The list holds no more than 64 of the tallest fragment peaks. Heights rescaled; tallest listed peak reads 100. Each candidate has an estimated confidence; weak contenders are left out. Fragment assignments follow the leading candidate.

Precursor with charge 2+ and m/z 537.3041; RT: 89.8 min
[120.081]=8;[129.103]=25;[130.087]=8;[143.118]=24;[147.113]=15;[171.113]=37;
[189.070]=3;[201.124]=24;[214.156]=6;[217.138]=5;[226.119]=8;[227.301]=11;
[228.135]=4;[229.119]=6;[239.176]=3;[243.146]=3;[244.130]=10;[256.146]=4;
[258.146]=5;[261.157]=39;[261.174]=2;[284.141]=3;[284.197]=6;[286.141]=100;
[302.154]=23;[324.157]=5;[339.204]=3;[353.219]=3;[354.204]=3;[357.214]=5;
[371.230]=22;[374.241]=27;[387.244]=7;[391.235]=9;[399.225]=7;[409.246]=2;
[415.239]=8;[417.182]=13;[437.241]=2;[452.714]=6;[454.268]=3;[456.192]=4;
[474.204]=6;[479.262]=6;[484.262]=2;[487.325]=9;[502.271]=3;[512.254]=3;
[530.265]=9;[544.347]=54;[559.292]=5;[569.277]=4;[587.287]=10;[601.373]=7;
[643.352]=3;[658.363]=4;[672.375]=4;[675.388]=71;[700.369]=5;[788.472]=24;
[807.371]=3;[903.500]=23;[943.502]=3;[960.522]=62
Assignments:
  129.103 y1-H2O
  130.087 y1-NH3
  143.118 a2
  147.113 y1
  171.113 b2
  189.070 int. MG
  201.124 int. DI-CO
  228.135 int. LN
  229.119 int. DI
  243.146 y2-H2O
  244.130 y2-NH3
  258.146 a3
  261.157 y2
  284.197 int. GLL
  286.141 b3
  302.154 int. IMG
  357.214 y3-NH3
  371.230 a4
  374.241 y3
  399.225 b4
  415.239 int. IMGL
  417.182 int. GDIM
  487.325 y4
  502.271 a5
  512.254 b5-H2O
  530.265 b5
  544.347 y5
  559.292 a6
  569.277 b6-H2O
  587.287 b6
  658.363 y6-NH3
  672.375 a7
  675.388 y6
  700.369 b7
  788.472 y7
  903.500 y8
  943.502 y9-NH3
  960.522 y9
Proposed sequence: LGDIMGLLNK, 0.99
Modified residues: none
Molecular formula: C47H84N12O14S
Calculated monoisotopic mass: 1072.5951 Da
Backbone bonds with an ion: 9 of 9
Precursor neutral mass: 1072.594 Da

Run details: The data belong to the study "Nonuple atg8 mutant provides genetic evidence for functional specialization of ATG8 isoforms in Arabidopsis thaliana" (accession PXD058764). The sample comes from Arabidopsis thaliana. Cleavage enzyme: trypsin. Spectra were acquired by HCD fragmentation; the instrument was Orbitrap Exploris 480.